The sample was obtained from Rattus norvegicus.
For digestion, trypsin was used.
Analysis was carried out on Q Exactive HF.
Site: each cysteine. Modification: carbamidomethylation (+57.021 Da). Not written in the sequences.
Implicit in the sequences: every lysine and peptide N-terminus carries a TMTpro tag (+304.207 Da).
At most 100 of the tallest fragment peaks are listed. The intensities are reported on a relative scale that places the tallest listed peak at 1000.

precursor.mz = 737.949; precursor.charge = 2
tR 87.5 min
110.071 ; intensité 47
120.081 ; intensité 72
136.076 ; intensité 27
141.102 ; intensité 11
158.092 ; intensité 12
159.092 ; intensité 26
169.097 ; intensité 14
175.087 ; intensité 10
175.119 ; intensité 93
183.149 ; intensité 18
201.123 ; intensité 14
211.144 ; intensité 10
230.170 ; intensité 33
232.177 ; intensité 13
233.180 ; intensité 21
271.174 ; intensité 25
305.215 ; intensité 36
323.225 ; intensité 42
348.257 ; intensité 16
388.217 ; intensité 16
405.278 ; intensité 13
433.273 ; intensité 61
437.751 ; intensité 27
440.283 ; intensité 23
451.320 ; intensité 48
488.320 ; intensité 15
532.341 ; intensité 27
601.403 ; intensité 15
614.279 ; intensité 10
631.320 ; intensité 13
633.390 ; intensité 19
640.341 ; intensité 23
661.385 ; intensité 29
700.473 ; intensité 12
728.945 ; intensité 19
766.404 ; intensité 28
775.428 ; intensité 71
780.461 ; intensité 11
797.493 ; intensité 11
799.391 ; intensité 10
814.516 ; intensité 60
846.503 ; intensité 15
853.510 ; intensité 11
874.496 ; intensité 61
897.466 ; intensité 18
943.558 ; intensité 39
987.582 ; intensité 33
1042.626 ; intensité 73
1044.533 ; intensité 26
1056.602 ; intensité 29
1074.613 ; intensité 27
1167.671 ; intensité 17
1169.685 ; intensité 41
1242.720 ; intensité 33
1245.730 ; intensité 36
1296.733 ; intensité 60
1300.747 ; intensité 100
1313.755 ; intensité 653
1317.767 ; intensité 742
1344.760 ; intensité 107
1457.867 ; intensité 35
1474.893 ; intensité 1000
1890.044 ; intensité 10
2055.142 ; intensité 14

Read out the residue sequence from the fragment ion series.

The precursor is at m/z 737.949, its charge is 2+, and its neutral mass is 1473.883 Da.

From the C-terminus, the y series, with water plus one proton (19.018) as its origin:
y1 175.119: +156.101 = R
y? 488.320: +313.201 = residues left unassigned
y? 601.403: +113.083 = L/I
y? 700.473: +99.070 = V
y? 814.516: +114.043 = N
y? 943.558: +129.042 = E
y? 1042.626: +99.068 = V
MH+ minus the last y ion: 432.26 = Q with the terminal +304.21

b ions in order from the N-terminus, measured from a proton (1.007):
b1 433.273: +432.266 = Q with the terminal +304.21
b2 532.341: +99.068 = V
b3 661.385: +129.044 = E
b4 775.428: +114.043 = N
b5 874.496: +99.068 = V
b6 987.582: +113.086 = L/I
b7 1074.613: +87.031 = S
From the last b ion up to MH+ less water: 382.27 = residues left unassigned

b 1074.613 plus y 175.119 differs from the neutral mass plus two protons by 226.17 = perhaps L/I + L/I

The steps fix QVENVLS(226.17 Da)R, where a mass stands for residues that they leave open. Leu and Ile weigh the same, so both are written L.

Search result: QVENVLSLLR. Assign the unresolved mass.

The gap of 226.17 is LL, calculated 226.168.
The whole peptide comes to 1473.884 Da, against 1473.883 measured.

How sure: 99%
Fragment ions:
158.092  y1-NH3
175.119  y1
271.174  y2-NH3
305.215  whole tag
405.278  a1
433.273  b1
488.320  y4
532.341  b2
601.403  y5
633.390  a3
661.385  b3
700.473  y6
728.945  p-H2O(2+)
775.428  b4
797.493  y7-NH3
814.516  y7
846.503  a5
874.496  b5
943.558  y8
987.582  b6
1042.626  y9
1056.602  b7-H2O
1074.613  b7
1169.685  b8-H2O
1474.893  p